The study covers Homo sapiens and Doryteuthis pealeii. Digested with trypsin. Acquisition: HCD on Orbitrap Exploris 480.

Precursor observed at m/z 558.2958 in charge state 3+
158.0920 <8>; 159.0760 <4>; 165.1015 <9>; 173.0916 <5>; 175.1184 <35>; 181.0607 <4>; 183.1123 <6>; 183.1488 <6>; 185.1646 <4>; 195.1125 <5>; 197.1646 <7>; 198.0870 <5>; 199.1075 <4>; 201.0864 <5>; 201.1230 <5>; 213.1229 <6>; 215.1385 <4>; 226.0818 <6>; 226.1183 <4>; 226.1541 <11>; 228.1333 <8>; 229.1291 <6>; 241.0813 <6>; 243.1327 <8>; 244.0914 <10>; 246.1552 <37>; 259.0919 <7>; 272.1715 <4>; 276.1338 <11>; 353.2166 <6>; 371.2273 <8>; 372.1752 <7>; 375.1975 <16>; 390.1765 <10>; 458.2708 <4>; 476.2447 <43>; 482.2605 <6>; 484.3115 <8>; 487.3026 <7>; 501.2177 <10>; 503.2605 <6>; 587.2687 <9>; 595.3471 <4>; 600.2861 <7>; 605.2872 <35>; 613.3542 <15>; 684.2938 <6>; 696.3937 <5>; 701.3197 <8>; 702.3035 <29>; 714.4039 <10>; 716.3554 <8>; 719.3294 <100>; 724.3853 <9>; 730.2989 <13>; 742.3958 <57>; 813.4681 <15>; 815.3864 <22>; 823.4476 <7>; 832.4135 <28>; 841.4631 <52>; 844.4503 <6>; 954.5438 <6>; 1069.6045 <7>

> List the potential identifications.
KIELEEVLNETEAR
How sure: 99%
Close rivals: none close

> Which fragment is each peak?
158.0920 (y1-NH3), 173.0916 (internal-EA-CO), 175.1184 (y1), 201.0864 (internal-EA), 215.1385 (internal-IE-CO), 226.0818 (internal-NE-H2O), 228.1333 (internal-LN), 229.1291 (y2-NH3), 241.0813 (internal-EE-H2O), 243.1327 (internal-IE), 244.0914 (internal-NE), 246.1552 (y2), 259.0919 (internal-EE), 353.2166 (b3-H2O), 371.2273 (b3), 372.1752 (internal-ELE), 375.1975 (y3), 476.2447 (y4), 484.3115 (b4), 501.2177 (internal-ELEE), 595.3471 (b5-H2O), 605.2872 (y5), 613.3542 (b5), 701.3197 (y6-H2O), 702.3035 (y6-NH3), 714.4039 (a6), 716.3554 (y12²⁺), 719.3294 (y6), 724.3853 (b6-H2O), 742.3958 (b6), 813.4681 (a7), 815.3864 (y7-NH3), 823.4476 (b7-H2O), 832.4135 (y7), 841.4631 (b7), 954.5438 (b8)

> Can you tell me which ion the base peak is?
m/z 719.3294: y6, the last 6 residues (NETEAR), charge 1+.

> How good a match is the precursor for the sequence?
Taking 558.2966 as the calculated m/z, the error equals -1.4 ppm.

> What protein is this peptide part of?
Non-muscle myosin II heavy chain (Q8SWQ7, Doryteuthis pealeii), residues 918 to 931.

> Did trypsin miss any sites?
1 missed, following K1.